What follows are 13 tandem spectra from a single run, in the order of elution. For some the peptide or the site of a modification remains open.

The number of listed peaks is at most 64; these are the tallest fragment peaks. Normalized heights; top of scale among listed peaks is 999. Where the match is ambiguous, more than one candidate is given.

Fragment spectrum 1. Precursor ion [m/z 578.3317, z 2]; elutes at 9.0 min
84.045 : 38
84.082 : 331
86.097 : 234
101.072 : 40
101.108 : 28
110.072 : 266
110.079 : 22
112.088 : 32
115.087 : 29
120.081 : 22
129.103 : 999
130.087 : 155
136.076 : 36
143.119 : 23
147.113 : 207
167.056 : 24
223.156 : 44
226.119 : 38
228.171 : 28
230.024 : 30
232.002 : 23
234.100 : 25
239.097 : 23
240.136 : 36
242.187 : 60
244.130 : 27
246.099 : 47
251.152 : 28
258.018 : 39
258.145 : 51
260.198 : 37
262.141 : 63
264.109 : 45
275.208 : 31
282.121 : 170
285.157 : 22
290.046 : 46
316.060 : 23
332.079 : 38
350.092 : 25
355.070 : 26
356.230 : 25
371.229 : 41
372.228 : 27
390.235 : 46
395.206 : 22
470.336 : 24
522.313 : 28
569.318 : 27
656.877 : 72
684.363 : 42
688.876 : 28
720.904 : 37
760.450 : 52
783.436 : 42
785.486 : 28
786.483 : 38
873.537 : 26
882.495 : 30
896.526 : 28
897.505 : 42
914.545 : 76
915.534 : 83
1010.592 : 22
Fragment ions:
mz,ion
147.113,y_1 +K
262.141,y_2 +D
390.235,y_3 +K
760.450,y_7
873.537,y_8 +I
1010.592,y_9 +H
282.121,b_3 +GSH
395.206,b_4 +I
129.103,y_1-18
130.087,y_1-17
244.130,y_2-18
372.228,y_3-18
264.109,b_3-18
569.318,parent-17^2
240.136,int(SAV-18)
258.145,int(SAV)
371.229,int(ISAV)
84.082,imm K-17
86.097,imm L/I
101.108,imm K
110.072,imm H
Match: GSHISAVLKDK at M+1 - almost certain, 99%
Modified residues: none | Chemical formula: C50H87N15O16 | Cleavages seen: 6 of 10 | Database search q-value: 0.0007 | Protein match: ATP-dependent zinc metalloprotease FtsH (ftsH, A0A0K2GB75) | Protein positions: 57-67 | Order not shown by the fragments: G1-S2, S5-L8

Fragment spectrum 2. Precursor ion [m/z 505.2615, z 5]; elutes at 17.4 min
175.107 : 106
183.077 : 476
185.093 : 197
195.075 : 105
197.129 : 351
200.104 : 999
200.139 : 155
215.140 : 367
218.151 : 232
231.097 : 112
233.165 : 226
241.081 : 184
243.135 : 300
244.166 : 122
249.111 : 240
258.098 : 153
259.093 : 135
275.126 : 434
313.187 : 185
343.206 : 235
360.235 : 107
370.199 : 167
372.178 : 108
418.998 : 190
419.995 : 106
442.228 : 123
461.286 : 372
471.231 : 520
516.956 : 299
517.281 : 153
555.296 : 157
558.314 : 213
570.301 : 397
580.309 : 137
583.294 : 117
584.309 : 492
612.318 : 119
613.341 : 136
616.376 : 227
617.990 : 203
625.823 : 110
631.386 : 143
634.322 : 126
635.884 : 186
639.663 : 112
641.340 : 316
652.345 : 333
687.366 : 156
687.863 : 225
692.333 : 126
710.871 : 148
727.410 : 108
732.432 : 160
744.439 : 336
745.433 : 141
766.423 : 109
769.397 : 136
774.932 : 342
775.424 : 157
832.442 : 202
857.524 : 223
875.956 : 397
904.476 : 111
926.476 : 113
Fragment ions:
mz,ion
360.235,y_3 +GRK
461.286,y_4 +T
631.386,y_6 +GL
732.432,y_7 +T
904.476,y_9 +GD
641.340,y_19^3
275.126,b_2 +HH
687.366,b_13^2
343.206,y_3-17
370.199,b_3-18
687.863,b_13^2 M+1
Match: HHIN(+0.98)PTGRFVVGGPM(+15.99)GDTGLTGRK at M+1 - about even, 60% or HHINPTGRFVVGGPM(+15.99)GDTGLTGRK at M+2 - less likely, 25%
A deamidated peptide is hard to tell from a heavier isotope of the unmodified one.
Protein match: S-adenosylmethionine synthase (metK, A0A0K2G880) | Protein positions: 220-243

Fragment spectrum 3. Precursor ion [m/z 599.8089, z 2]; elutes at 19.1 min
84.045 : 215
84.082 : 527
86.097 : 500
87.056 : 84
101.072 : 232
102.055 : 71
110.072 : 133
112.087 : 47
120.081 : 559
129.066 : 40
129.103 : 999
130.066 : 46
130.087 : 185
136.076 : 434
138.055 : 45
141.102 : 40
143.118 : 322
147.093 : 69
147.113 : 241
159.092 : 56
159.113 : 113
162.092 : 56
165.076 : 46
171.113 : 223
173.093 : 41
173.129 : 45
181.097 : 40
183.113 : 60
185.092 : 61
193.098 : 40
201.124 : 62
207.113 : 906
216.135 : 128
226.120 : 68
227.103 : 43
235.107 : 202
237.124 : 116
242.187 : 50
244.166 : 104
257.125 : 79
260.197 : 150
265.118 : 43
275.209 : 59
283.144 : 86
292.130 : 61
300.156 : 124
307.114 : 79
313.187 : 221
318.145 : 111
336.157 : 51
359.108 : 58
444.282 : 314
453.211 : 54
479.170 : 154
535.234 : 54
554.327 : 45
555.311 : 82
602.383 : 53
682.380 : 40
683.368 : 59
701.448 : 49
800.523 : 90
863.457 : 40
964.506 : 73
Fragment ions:
mz,ion
260.197,y_2 +KL
444.282,y_4 +PS
863.457,y_7 +YQQ
964.506,y_8 +T
235.107,b_2 +SF
336.157,b_3 +T
242.187,y_2-18
554.327,y_5-18
555.311,y_5-17
682.380,y_6-18
683.368,y_6-17
318.145,b_3-18
207.113,a_2
313.187,int(PSK)
84.045,imm Q-17
84.082,imm K-17
86.097,imm L/I
101.072,imm Q
120.081,imm F
136.076,imm Y
Match: SFTYQQPSKL - about even, 55%

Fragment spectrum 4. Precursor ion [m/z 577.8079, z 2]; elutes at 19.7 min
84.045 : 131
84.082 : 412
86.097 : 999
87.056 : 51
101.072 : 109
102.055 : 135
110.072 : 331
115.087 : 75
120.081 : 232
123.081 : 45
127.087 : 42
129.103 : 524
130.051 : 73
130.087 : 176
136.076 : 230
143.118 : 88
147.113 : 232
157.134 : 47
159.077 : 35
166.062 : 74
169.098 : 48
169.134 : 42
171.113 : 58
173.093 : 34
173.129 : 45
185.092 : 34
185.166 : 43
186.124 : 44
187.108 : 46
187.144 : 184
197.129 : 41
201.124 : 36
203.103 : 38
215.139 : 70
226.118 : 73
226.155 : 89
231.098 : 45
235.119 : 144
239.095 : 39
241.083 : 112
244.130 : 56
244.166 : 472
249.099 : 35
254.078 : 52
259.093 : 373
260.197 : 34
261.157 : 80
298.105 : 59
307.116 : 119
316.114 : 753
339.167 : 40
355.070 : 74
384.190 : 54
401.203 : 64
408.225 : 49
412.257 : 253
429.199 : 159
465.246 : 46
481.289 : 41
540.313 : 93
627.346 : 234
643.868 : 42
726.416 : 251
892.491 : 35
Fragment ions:
mz,ion
147.113,y_1 +K
244.166,y_2 +P
412.257,y_4 +PA
540.313,y_6 +GA
627.346,y_7 +S
726.416,y_8 +V
130.051,b_1 +(+27.99)-T
259.093,b_2 +E
316.114,b_3 +G
429.199,b_4 +I
129.103,y_1-18
130.087,y_1-17
226.155,y_2-18
241.083,b_2-18
298.105,b_3-18
102.055,a_1
231.098,a_2
401.203,a_4
143.118,int(GI-28)
169.098,int(AP)
171.113,int(GI)
187.108,int(VS)
226.118,int(GAP)
244.130,int(VSG)
84.045,imm E-18
84.082,imm K-17
86.097,imm L/I
Match: (+27.99)-TEGIVSGAPAPK - highly likely, 90%
Modified residues: formylation on the N-terminus | Chemical formula: C50H83N13O18 | Cleavages seen: 9 of 11 | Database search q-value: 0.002 | Protein match: Cytochrome ubiquinol oxidase subunit I (NITMOv2_3643, A0A0K2GGF2) | Protein positions: 58-69 | Order not shown by the fragments: G7-A8, P9-A10

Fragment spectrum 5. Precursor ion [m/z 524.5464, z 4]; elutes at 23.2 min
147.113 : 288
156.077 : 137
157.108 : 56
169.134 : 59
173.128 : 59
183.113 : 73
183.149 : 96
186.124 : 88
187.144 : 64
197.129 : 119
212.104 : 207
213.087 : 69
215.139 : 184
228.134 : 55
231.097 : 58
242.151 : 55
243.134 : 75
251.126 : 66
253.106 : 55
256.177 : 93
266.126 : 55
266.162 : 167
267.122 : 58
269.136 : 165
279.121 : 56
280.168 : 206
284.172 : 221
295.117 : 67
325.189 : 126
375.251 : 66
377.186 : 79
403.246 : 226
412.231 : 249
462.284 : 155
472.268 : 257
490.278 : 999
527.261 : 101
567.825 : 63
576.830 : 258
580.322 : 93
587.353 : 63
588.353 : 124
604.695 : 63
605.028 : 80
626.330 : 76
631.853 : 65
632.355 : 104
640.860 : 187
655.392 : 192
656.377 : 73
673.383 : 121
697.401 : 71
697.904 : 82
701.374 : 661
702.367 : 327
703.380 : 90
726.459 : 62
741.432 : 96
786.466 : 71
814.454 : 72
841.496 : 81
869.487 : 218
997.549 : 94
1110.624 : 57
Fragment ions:
mz,ion
147.113,y_1 +K
284.172,y_2 +H
412.231,y_4 +GA
527.261,y_5 +N(+0.98)
626.330,y_6 +V
576.830,y_11^2
640.860,y_12^2 +Q
697.401,y_13^2 +L
256.177,b_2 +RV
403.246,b_3 +F
490.278,b_4 +S
701.374,b_6 +PN
814.454,b_7 +L
266.162,y_2-18
567.825,y_11-18^2
631.853,y_12-18^2
472.268,b_4-18
375.251,a_3
462.284,a_4
673.383,a_6
786.466,a_7
212.104,int(PN)
228.134,int(NL)
242.151,int(LQ)
266.126,int(GAH)
325.189,int(PNL)
632.355,y_12-18^2 M+1
697.904,y_13^2 M+1
Match: RVFSPNLQTVRAVVN(+0.98)GAHK at M+1 - highly likely, 90%
Modified residues: deamidation on N15 | Chemical formula: C92H152N30O26 | Cleavages seen: 11 of 18 | Protein match: Large ribosomal subunit protein bL28 (rpmB, A0A0K2GBJ7) | Protein positions: 27-45 | Order not shown by the fragments: R1-V2, P5-N6, T9-V13, G16-A17

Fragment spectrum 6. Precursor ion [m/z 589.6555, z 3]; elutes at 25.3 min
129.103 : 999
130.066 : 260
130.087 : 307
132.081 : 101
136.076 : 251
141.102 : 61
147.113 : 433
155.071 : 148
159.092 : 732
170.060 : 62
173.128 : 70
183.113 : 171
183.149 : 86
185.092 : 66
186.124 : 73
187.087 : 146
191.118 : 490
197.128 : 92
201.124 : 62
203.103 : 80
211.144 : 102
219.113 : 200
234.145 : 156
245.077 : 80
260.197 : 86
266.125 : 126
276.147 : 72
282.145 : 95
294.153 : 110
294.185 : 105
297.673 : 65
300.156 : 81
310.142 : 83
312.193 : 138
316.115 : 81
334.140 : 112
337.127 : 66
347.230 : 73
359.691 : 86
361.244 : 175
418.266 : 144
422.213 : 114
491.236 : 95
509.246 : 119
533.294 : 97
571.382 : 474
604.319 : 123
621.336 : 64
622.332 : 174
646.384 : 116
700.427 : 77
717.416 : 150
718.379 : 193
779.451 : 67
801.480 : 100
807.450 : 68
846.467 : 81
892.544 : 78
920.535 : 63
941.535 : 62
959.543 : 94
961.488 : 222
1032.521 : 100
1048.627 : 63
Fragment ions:
mz,ion
147.113,y_1 +K
260.197,y_2 +L
361.244,y_3 +T
571.382,y_5 +PL
700.427,y_6 +E
801.480,y_7 +T
959.543,y_9 +GT
294.153,b_3 +GVH
422.213,b_4 +Q
509.246,b_5 +S
622.332,b_6 +L
130.087,y_1-17
941.535,y_9-18
621.336,y_11-17^2
846.467,y_15-18^2
276.147,b_3-18
491.236,b_5-18
604.319,b_6-18
129.103,a_2
173.128,int(SL-28)
183.113,int(SL-18)
183.149,int(PL-28)
185.092,int(TT-18)
201.124,int(SL)
203.103,int(TT)
211.144,int(PL)
266.125,int(HQ)
312.193,int(PLT)
159.092,imm W
Match: GVHQSLWGTTEPLTLK - almost certain, 99%
Modified residues: none | Chemical formula: C80H127N21O24 | Cleavages seen: 11 of 15 | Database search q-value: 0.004 | Protein match: Lipoprotein (NITMOv2_1176, A0A0K2GAH5) | Protein positions: 66-81 | Specificity: one end was not made by the enzyme | Order not shown by the fragments: G1-H3, G8-T9, P12-L13

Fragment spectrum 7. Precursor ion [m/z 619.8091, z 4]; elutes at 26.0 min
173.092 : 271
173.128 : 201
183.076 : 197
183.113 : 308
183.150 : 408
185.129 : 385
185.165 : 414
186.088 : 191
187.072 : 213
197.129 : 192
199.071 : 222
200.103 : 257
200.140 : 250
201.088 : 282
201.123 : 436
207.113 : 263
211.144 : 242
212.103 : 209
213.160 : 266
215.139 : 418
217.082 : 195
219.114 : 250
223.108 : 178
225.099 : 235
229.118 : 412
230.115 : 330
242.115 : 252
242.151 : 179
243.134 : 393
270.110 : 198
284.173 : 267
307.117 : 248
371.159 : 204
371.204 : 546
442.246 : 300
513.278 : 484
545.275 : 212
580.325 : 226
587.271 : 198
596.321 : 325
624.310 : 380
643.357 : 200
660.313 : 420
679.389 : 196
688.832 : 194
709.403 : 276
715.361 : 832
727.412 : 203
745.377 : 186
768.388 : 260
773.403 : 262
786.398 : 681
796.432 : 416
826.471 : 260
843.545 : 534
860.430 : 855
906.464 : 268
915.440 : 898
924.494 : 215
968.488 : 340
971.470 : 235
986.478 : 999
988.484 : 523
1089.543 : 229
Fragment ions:
mz,ion
284.173,y_2 +HK
371.204,y_3 +S
442.246,y_4 +A
513.278,y_5 +A
660.313,y_6 +M(+15.99)
773.403,y_7 +L
860.430,y_8 +S
988.484,y_9 +Q
1089.543,y_10 +T
545.275,y_10^2
624.310,y_12^2 +SA
688.832,y_13^2 +E
745.377,y_14^2 +I
200.140,b_2 +KA
715.361,b_7
786.398,b_8 +A
915.440,b_9 +E
986.478,b_10 +A
709.403,y_7-64
796.432,y_8-64
924.494,y_9-64
971.470,y_9-17
183.113,b_2-17
768.388,b_8-18
173.092,int(AT)
173.128,int(SL-28)
183.076,int(AE-18)
185.129,int(AL)
187.072,int(EG)
199.071,int(TD-18)
201.088,int(AE)
201.123,int(SL)
212.103,int(TQ-18)
215.139,int(LE-28)
217.082,int(TD)
225.099,int(SH)
230.115,int(TQ)
243.134,int(LE)
Match: KALEGTDAEAIESATQSLM(+15.99)AASHK at M+1 - almost certain, 99%
Modified residues: oxidation on M19 | Chemical formula: C102H171N29O40S | Cleavages seen: 16 of 23 | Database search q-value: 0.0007 | Protein match: Chaperone protein DnaK (dnaK, A0A0K2GDF1) | Protein positions: 569-592 | Order not shown by the fragments: K1-A2, L3-D7, S13-A14, H23-K24

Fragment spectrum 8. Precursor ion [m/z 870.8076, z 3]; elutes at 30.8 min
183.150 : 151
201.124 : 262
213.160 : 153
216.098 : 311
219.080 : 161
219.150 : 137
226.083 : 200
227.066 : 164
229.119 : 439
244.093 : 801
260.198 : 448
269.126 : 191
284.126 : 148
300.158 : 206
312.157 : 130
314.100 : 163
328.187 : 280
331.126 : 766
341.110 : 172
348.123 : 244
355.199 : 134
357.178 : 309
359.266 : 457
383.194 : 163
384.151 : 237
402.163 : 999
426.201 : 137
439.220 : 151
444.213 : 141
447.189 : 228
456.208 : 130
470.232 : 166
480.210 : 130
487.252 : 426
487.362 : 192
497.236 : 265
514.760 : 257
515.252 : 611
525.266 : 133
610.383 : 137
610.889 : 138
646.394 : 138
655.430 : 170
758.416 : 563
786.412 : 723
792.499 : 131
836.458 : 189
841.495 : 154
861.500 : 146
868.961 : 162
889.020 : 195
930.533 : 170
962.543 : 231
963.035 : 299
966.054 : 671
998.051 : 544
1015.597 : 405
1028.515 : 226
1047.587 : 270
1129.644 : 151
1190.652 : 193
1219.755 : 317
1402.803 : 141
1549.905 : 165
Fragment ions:
mz,ion
260.198,y_2 +LK
359.266,y_3 +V
487.362,y_4 +K
792.499,y_7 +TGF
1219.755,y_11
610.383,y_11^2
889.020,y_16^2
962.543,y_17^2 +M(+15.99)
998.051,y_18^2 +A
1047.587,y_19^2 +V
402.163,b_4
515.252,b_5 +L
930.533,y_17-64^2
966.054,y_18-64^2
269.126,b_3-18
384.151,b_4-18
497.236,b_5-18
487.252,a_5
328.187,int(DLV)
331.126,int(SQD)
348.123,int(AM(+15.99)E)
357.178,int(QDL)
444.213,int(SQDL)
447.189,int(VAM(+15.99)E)
610.889,y_11^2 M+1
Match: ASQDLVAM(+15.99)EVTLDGRTITGFKVLK at M+2 - highly likely, 90%
Modified residues: oxidation on M8 | Chemical formula: C114H194N30O37S | Cleavages seen: 10 of 23 | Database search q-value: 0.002 | Protein match: Uncharacterized protein (NITMOv2_4476, A0A0K2GIT2) | Protein positions: 146-169 | Order not shown by the fragments: A1-D4, E9-D13, G14-I17, T18-F20, L23-K24

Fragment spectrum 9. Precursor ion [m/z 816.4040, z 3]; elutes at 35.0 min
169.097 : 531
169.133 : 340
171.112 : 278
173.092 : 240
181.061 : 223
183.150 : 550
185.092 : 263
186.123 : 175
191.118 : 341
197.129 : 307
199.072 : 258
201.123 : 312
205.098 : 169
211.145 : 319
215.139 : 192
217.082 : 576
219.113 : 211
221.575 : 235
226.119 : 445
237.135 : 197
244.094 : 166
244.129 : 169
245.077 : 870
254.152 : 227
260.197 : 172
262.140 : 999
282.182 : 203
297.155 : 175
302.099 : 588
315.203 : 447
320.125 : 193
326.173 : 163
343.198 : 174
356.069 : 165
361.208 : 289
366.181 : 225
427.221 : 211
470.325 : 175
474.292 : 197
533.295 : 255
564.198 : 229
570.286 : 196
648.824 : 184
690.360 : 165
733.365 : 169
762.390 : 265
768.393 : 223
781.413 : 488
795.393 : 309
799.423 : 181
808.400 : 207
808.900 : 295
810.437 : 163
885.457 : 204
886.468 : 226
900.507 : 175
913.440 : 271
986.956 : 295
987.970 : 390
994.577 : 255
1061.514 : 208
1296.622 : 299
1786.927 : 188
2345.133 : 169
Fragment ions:
mz,ion
262.140,y_2 +DK
361.208,y_3 +V
474.292,y_4 +I
690.360,y_6 +TD
900.507,y_8 +PL
885.457,y_15^2
245.077,b_2 +DE
302.099,b_3 +G
564.198,b_5 +FD
986.956,b_17^2
244.129,y_2-18
343.198,y_3-18
217.082,a_2
320.125,int(GFD)
366.181,int(DIH)
427.221,int(PLTD)
Match: DEGFDIHVFDRNTPLTDIVDK at M+1 - highly likely, 90%
Modified residues: none | Chemical formula: C108H164N28O37 | Cleavages seen: 9 of 20 | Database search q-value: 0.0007 | Protein match: ATP-citrate lyase, beta subunit (aclB, A0A0K2G827) | Protein positions: 374-394 | Order not shown by the fragments: D1-E2, F4-D5, H7-T13, P14-L15, T16-D17, D20-K21

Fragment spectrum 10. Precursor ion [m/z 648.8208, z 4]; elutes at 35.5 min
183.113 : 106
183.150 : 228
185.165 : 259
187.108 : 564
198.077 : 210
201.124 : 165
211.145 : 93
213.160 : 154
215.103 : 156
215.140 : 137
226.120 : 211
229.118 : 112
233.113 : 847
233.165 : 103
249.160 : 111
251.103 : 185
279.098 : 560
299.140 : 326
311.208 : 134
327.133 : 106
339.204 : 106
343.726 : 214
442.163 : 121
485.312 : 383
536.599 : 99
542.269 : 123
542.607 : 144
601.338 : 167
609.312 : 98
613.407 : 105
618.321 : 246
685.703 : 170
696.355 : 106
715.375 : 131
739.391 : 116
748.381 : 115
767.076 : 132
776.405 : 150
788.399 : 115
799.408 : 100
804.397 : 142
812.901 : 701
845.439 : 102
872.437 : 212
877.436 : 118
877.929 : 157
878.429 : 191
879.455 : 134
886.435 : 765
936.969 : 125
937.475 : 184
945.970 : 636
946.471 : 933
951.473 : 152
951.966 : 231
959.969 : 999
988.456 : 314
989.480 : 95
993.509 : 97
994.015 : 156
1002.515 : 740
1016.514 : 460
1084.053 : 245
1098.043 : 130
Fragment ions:
mz,ion
233.113,y_2 +DV
229.118,b_2 +EV
618.321,b_10^2
748.381,b_12^2 +PY
812.901,b_13^2 +E
542.269,b_13^3
886.435,b_14^2 +F
959.969,b_15^2 +F
1016.514,b_16^2 +L
1098.043,b_17^2 +Y
215.103,y_2-18
609.312,b_10-18^2
877.436,b_14-18^2
877.929,b_14-17^2
201.124,a_2
442.163,int(YYD)
542.607,b_13^3 M+1
878.429,b_14-17^2 M+1
Match: EVDTMRLRPHPYEFFLYYDV at M+2 - highly likely, 90%
Modified residues: none | Chemical formula: C122H172N28O33S | Cleavages seen: 9 of 19 | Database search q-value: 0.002 | Protein match: Glutamine synthetase (glnA, A0A0K2G9R8) | Protein positions: 450-469 | Order not shown by the fragments: E1-V2, D3-H10, P11-Y12, D19-V20

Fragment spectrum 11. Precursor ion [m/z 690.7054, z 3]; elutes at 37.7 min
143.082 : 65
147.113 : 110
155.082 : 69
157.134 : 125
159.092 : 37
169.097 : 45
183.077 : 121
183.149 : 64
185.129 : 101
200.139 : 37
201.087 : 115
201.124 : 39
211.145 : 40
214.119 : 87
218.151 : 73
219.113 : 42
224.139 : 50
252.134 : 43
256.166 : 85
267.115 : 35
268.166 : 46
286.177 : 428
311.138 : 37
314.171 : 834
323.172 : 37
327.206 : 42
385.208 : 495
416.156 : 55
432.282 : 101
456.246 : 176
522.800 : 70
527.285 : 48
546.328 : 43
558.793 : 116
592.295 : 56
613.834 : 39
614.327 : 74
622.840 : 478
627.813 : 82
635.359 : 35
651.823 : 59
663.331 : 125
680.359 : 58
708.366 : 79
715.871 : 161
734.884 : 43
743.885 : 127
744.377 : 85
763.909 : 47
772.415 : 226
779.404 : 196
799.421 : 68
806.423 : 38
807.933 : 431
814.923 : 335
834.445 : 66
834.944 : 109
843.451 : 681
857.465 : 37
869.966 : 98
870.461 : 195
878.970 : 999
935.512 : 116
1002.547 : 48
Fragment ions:
mz,ion
147.113,y_1 +K
218.151,y_2 +A
432.282,y_4 +LT
522.800,y_9^2
622.840,y_11^2 +AE
680.359,y_12^2 +D
715.871,y_13^2 +A
772.415,y_14^2 +L
807.933,y_15^2 +A
843.451,y_16^2 +A
878.970,y_17^2 +A
935.512,y_18^2 +I
201.087,b_2 +(+27.99)-TA
314.171,b_3 +I
385.208,b_4 +A
456.246,b_5 +A
527.285,b_6 +A
200.139,y_2-18
201.124,y_2-17
613.834,y_11-18^2
614.327,y_11-17^2
799.421,y_15-17^2
834.445,y_16-18^2
834.944,y_16-17^2
869.966,y_17-18^2
870.461,y_17-17^2
183.077,b_2-18
286.177,a_3
143.082,int(AA)
157.134,int(AI-28)
185.129,int(AI)
214.119,int(AAA)
256.166,int(AIA)
327.206,int(AIAA)
Match: (+27.99)-TAIAAALADAENRARDLTAK - highly likely, 90%
Modified residues: formylation on the N-terminus | Chemical formula: C86H148N28O31 | Cleavages seen: 12 of 19 | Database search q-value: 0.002 | Protein match: OmpA-like domain-containing protein (NITMOv2_2507, A0A0K2GD97) | Protein positions: 167-186 | Order not shown by the fragments: T1-A2, A10-E11, N12-D16, L17-T18

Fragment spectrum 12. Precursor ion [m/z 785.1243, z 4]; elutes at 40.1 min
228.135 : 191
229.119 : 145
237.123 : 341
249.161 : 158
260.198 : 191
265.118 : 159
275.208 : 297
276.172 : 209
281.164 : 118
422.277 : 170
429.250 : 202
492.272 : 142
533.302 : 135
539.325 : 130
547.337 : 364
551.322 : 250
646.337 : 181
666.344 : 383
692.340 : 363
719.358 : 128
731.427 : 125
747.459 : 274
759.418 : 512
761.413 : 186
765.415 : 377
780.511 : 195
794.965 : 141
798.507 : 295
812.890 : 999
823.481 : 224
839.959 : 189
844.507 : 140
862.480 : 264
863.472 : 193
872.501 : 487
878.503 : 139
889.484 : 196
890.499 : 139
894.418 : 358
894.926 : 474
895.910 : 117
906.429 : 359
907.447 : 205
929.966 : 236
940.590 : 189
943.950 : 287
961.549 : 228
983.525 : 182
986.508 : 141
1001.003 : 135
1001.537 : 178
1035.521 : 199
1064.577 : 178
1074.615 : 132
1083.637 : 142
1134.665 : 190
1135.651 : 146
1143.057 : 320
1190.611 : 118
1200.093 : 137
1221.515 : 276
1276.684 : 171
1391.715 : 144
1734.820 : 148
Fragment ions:
mz,ion
275.208,y_2 +KK
422.277,y_3 +F
551.322,y_4 +E
666.344,y_5 +D
765.415,y_6 +V
878.503,y_7 +L
1064.577,y_8 +W
839.959,y_13^2
1143.057,y_19^2
533.302,y_4-18
1391.715,y_11-18
Match: STNGDTYLGGDDFDLRVMDWLVDEFKK at M+1 - more likely than not, 80% or STN(+0.98)GDTYLGGDDFDLRVMDWLVDEFKK - less likely, 10%
A deamidated peptide is hard to tell from a heavier isotope of the unmodified one.
Protein match: Chaperone protein DnaK (dnaK, A0A0K2GDF1) | Protein positions: 215-241

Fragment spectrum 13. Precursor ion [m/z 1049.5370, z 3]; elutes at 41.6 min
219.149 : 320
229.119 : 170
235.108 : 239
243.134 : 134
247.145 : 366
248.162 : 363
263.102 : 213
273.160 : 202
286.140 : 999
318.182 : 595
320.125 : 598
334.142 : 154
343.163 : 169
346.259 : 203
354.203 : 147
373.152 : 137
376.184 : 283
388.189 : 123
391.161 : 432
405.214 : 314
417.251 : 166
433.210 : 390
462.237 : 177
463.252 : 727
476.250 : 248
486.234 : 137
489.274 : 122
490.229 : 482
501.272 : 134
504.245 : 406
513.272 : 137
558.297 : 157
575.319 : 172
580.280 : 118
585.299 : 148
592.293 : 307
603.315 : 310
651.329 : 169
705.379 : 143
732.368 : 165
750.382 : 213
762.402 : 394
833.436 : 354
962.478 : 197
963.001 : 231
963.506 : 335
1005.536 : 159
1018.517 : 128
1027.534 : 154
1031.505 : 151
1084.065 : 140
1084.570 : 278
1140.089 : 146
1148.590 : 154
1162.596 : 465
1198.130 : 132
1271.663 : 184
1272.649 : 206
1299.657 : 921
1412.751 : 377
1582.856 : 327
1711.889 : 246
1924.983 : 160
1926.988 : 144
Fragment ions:
mz,ion
248.162,y_2 +TK
463.252,y_4 +SQ
592.293,y_5 +E
705.379,y_6 +L
762.402,y_7 +G
833.436,y_8 +A
962.478,y_9 +E
1162.596,y_11 +IS
1299.657,y_12 +H
1412.751,y_13 +I
1582.856,y_15 +GL
1711.889,y_16 +E
1924.983,y_19 +GGV
963.001,y_19^2
1027.534,y_20^2 +E
1084.065,y_21^2 +L
1148.590,y_22^2 +E
1198.130,y_23^2 +V
1271.663,y_24^2 +F
286.140,b_3 +VAD
433.210,b_4 +F
490.229,b_5 +G
603.315,b_6 +I
750.382,b_7 +F
1031.505,y_10-18
1018.517,y_20-18^2
1140.089,y_22-17^2
585.299,b_6-18
732.368,b_7-18
405.214,a_4
462.237,a_5
575.319,a_6
219.149,int(FV-28)
229.119,int(VE)
235.108,int(DF-28)
243.134,int(EL)
247.145,int(FV)
263.102,int(DF)
318.182,int(FGI)
320.125,int(DFG)
334.142,int(ADF)
343.163,int(EGGV)
391.161,int(ADFG)
417.251,int(GIFV)
489.274,int(IFVE)
963.506,y_19^2 M+1
1084.570,y_21^2 M+1
Match: VADFGIFVELEGGVEGLIHISEAGLESQTK at M+2 - highly likely, 90%
Modified residues: none | Chemical formula: C141H222N34O47 | Cleavages seen: 21 of 29 | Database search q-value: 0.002 | Protein match: Small ribosomal subunit protein bS1 (rpsA, A0A0K2G782) | Protein positions: 470-499 | Order not shown by the fragments: V1-D3, G12-V14, G16-L17, I20-S21, S27-Q28, T29-K30

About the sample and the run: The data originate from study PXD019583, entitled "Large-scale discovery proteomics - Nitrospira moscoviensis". Biological source: Nitrospira moscoviensis. Sample conditions: strain: M-1; genome: NZ_CP011801.1; material: cells; medium: NOB mineral salts medium with nitrite; setting: membrane bioreactor, steady state; extract: membrane protein fraction (DDM solubilised). The protein sample was treated with trypsin for digestion. Acquisition was done on Q Exactive.